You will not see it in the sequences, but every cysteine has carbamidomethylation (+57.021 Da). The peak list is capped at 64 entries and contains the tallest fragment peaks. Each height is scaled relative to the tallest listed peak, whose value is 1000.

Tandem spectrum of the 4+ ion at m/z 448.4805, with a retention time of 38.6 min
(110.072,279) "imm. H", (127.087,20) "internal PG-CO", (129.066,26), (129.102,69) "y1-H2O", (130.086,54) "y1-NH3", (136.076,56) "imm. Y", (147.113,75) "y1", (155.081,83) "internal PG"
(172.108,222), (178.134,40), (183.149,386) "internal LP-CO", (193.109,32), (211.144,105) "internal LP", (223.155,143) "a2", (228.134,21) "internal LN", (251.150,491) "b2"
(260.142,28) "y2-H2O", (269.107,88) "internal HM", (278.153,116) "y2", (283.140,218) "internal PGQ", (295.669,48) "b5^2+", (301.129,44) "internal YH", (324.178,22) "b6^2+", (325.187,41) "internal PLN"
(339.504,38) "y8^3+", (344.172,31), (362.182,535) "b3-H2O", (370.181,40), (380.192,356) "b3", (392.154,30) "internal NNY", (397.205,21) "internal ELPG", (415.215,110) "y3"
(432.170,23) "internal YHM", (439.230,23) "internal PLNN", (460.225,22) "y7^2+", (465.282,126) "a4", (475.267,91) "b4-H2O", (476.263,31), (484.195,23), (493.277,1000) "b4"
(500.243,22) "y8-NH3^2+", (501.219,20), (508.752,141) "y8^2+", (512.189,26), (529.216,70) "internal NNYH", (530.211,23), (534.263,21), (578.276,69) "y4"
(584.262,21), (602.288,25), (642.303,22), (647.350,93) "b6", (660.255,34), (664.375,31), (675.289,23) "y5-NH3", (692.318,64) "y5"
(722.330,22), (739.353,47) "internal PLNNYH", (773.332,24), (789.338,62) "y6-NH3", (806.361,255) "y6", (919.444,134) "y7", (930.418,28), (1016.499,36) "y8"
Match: HLELPGQPLNNYHMK
Confidence: firm
Modifications: none
Molecular formula: C80H123N23O22S
Theoretical neutral mass: 1789.8934 Da
Mass error: -0.3 ppm
Backbone bonds with an ion: 13 of 14
Order not fixed by the main ion series: H1-L2

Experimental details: The sample derives from Homo sapiens. Peptides were produced with trypsin as the protease. Method used for fragmentation: HCD.